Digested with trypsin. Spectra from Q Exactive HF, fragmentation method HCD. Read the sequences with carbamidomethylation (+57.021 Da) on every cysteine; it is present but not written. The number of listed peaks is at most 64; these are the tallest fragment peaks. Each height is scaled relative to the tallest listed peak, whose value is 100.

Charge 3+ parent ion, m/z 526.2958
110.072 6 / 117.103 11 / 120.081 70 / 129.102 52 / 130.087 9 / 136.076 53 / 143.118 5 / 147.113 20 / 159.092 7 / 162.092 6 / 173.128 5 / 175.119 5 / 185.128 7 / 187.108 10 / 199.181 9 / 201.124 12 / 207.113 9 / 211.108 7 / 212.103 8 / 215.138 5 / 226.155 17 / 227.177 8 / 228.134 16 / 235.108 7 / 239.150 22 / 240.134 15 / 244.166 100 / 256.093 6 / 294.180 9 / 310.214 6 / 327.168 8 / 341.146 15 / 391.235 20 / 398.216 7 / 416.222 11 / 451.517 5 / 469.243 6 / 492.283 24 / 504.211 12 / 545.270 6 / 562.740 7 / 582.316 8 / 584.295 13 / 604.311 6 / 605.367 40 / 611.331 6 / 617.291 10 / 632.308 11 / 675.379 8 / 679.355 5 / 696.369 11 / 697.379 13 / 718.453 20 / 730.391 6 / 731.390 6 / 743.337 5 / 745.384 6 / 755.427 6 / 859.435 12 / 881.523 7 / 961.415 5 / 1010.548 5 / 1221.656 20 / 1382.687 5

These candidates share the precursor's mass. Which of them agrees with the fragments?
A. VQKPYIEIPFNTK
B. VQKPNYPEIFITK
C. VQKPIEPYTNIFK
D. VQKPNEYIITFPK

Final answer: D, VQKPNEYIITFPK.

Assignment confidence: very high, 99%
Fragment assignments:
F immonium	120.081
y1-H2O	129.102
y1-NH3	130.087
Y immonium	136.076
y1	147.113
internal II-CO	199.181
b2-NH3	211.108
internal PN	212.103
internal IT	215.138
y2-H2O	226.155
internal II	227.177
b2	228.134
y2	244.166
y5-H2O^2	294.180
internal PNE	341.146
y3	391.235
internal KPNE	469.243
y4	492.283
internal PNEY	504.211
y5	605.367
y10^2	611.331
internal PNEYI	617.291
y11^2	675.379
b6	696.369
y6	718.453
b7	859.435
y7	881.523
y10	1221.656